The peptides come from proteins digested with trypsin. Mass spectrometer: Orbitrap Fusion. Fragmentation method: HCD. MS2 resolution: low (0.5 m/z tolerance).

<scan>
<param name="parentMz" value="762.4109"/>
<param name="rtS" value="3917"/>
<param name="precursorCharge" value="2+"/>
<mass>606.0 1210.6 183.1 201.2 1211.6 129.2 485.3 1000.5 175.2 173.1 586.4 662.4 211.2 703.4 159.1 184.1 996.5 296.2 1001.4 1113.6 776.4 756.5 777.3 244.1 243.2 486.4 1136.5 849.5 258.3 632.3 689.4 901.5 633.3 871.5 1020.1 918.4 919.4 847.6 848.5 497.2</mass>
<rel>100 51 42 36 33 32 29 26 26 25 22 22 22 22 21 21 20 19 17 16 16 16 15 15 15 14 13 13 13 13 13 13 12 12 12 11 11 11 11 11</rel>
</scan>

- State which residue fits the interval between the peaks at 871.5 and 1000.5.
  The two peaks differ by 129.0; this matches glutamate (E), residue mass 129.0.

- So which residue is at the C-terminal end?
  K = lysine.

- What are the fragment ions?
  756.5 y(6)
871.5 y(7) +D
1000.5 y(8) +E
1113.6 y(9) +I
1210.6 y(10) +P
606.0 y(10)^2
662.4 y(11)^2 +L
201.2 b(2) +IS
689.4 b(12)^2
129.2 y(1)-18
183.1 b(2)-18
296.2 b(3)-18
173.1 a(2)
1001.4 y(8) isotope
1211.6 y(10) isotope

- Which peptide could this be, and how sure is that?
  ISLPIEDYFNKGK
Certainty: 0.99

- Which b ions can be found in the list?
  b2 and b12.

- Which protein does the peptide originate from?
  Origin recognition complex subunit 3 (ORC3, Q9UBD5), residues 22 to 34.

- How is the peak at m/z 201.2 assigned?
  m/z 201.2 = b(2); the first 2 residues (IS), charge 1+.